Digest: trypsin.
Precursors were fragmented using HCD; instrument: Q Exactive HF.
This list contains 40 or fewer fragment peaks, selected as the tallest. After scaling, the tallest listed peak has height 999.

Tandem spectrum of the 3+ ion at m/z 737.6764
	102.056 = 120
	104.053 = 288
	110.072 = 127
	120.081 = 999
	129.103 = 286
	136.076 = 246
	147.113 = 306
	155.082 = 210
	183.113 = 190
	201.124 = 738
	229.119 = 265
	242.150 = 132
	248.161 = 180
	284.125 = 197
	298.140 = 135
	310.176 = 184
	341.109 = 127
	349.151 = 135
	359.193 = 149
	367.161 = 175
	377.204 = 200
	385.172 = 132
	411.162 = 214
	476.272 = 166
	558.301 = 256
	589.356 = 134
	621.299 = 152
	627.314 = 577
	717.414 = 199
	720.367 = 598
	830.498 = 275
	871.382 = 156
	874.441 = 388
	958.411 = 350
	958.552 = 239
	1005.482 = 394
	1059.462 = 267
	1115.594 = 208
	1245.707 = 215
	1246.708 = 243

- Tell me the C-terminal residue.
  Lysine, written K.

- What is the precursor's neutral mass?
  2210.007 Da [(m/z − 1.00728) × 3].

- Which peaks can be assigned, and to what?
  120.08 immonium F
720.37 b7
627.31 y5
1005.48 b10
874.44 b9
958.41 y8
147.11 y1
104.05 immonium M
129.10 y1-H2O
1059.46 y9
136.08 immonium Y
411.16 b4
155.08 internal PG
284.13 internal EPG
310.18 y2
871.38 y7
621.30 b6
110.07 immonium H
102.06 immonium E

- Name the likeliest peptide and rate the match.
  SGEHPIVPGMFTSDEPGYYK [0.99]

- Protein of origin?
  Xaa-Pro aminopeptidase 1-like (LOC116306636, A0A6P8J514, Actinia tenebrosa), residues 571 to 590.